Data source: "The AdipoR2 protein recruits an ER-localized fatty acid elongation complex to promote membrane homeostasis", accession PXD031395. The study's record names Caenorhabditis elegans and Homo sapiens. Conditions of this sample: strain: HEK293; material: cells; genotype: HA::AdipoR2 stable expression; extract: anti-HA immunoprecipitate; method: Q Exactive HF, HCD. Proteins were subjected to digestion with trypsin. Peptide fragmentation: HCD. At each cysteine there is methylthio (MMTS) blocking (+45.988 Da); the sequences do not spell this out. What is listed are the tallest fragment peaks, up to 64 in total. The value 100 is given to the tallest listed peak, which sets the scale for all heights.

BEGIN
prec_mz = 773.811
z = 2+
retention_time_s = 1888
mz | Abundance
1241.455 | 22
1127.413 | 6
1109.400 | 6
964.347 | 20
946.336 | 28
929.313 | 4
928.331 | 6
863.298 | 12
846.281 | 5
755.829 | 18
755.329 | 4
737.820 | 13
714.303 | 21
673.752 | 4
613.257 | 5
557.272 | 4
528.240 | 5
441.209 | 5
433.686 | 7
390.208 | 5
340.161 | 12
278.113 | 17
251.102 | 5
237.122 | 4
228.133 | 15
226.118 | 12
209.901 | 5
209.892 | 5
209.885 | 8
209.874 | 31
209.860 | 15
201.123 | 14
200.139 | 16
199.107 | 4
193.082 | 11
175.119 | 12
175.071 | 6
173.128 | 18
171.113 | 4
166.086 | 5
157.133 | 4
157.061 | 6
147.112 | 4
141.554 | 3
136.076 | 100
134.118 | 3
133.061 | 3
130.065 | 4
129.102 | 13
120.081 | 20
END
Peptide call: TPQNSADCTYNLSS - near certain
PTMs: only the fixed ones
Theoretical neutral mass: 1545.6076 Da
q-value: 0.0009
Residues the ladder does not order: T1-P2, Q3-N4, A6-D7
Fragment annotation:
136.076,Imm-Y
171.113,a2
173.128,int LS-CO
175.071,y2-H2O
193.082,y2
199.107,b2
200.139,int NL-CO
201.123,int LS
226.118,int PQ
228.133,int NL
278.113,int YN
340.161,int PQN
441.209,b4
528.240,b5
613.257,int PQNSAD
714.303,b7
846.281,b8-NH3
863.298,b8
946.336,b9-H2O
964.347,b9
1109.400,b10-H2O
1127.413,b10
1241.455,b11